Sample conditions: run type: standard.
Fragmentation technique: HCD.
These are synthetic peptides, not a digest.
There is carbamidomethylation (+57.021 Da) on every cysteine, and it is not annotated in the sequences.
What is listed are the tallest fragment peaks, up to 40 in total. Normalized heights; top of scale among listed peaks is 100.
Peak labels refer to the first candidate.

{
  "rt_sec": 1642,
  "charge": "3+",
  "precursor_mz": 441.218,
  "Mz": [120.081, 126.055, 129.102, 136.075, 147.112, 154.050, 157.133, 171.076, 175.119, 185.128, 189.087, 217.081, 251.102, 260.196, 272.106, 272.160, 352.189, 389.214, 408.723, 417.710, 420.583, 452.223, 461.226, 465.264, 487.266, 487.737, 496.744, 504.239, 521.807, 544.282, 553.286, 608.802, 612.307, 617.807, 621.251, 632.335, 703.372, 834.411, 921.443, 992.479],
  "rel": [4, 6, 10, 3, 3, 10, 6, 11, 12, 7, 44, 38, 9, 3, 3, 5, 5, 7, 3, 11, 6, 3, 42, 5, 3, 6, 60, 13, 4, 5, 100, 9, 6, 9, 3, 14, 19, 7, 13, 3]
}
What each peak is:
ion	m/z
int LA-28	157.13
y1	175.12
int LA	185.13
a2	189.09
b2	217.08
int LAS	272.16
y6^2	352.19
y3	389.21
y7^2	417.71
y8-18^2	452.22
y8^2	461.23
y9-18^2	487.74
y9^2	496.74
y4	504.24
y10-18^2	544.28
y10^2	553.29
y11-18^2	608.80
y11^2	617.81
y5	632.34
y6	703.37
y7	834.41
y8	921.44
y9	992.48
Peptide call: SELASMAKDVDR, probability 0.99
Modifications: none
Chemical formula: C53H92N16O21S
Calculated monoisotopic mass: 1320.6344 Da
Explained intensity: 83%
Cleavages seen: 10 of 11
Observed mass: 1320.632 Da